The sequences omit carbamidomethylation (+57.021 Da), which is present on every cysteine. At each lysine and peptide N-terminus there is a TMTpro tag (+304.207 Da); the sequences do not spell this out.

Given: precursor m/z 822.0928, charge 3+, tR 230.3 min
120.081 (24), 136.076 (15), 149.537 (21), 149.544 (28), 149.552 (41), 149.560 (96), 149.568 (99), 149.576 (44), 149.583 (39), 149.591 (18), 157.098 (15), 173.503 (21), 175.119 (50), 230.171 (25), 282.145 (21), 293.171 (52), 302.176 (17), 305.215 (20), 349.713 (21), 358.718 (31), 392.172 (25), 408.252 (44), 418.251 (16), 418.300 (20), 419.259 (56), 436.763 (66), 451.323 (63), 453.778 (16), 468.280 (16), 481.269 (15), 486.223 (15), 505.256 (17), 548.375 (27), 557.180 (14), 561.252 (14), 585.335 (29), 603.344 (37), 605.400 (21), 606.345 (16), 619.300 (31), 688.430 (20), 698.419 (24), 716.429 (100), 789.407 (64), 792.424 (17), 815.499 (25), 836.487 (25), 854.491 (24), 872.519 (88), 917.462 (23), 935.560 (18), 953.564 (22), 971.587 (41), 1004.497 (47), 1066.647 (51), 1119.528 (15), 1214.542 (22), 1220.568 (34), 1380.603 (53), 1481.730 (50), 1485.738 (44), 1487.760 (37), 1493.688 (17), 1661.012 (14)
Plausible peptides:
1. NPSIVGVLCTDSQGLNLGCR 99%
Mods: only the fixed ones; Chemical formula: C96[13C]7H175N29[15N]2O34S2; Monoisotopic mass: 2463.2535 Da; Precursor mass error: +1.3 ppm; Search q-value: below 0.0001; Measured neutral mass: 2463.257 Da
Matched peaks:
120.081 24 unassigned
136.076 15 unassigned
149.537 21 unassigned
149.544 28 unassigned
149.552 41 unassigned
149.560 96 unassigned
149.568 99 unassigned
149.576 44 unassigned
149.583 39 unassigned
149.591 18 unassigned
157.098 15 VG internal
173.503 21 unassigned
175.119 50 y1
230.171 25 unassigned
282.145 21 unassigned
293.171 52 unassigned
302.176 17 unassigned
305.215 20 cleaved tag
349.713 21 unassigned
358.718 31 unassigned
392.172 25 y3
408.252 44 unassigned
418.251 16 unassigned
418.300 20 unassigned
419.259 56 b1
436.763 66 unassigned
451.323 63 unassigned
453.778 16 unassigned
468.280 16 unassigned
481.269 15 unassigned
486.223 15 unassigned
505.256 17 y4
548.375 27 unassigned
557.180 14 unassigned
561.252 14 unassigned
585.335 29 b3-H2O
603.344 37 b3
605.400 21 unassigned
606.345 16 unassigned
619.300 31 y5
688.430 20 a4
698.419 24 b4-H2O
716.429 100 b4
789.407 64 y7
792.424 17 unassigned
815.499 25 b5
836.487 25 unassigned
854.491 24 unassigned
872.519 88 b6
917.462 23 y8
935.560 18 unassigned
953.564 22 unassigned
971.587 41 b7
1004.497 47 y9
1066.647 51 unassigned
1119.528 15 y10
1214.542 22 unassigned
1220.568 34 y11
1380.603 53 y12
1481.730 50 unassigned
1485.738 44 unassigned
1487.760 37 unassigned
1493.688 17 y13
1661.012 14 unassigned

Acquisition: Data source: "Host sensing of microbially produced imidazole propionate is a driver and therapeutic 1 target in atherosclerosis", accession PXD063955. Material from Mus musculus was analysed. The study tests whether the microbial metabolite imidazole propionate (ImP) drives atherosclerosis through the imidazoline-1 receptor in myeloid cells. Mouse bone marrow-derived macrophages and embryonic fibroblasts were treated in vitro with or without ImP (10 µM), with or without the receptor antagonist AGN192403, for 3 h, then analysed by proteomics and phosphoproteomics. Digested with trypsin. The spectra come from Orbitrap Fusion, and fragmentation was by HCD.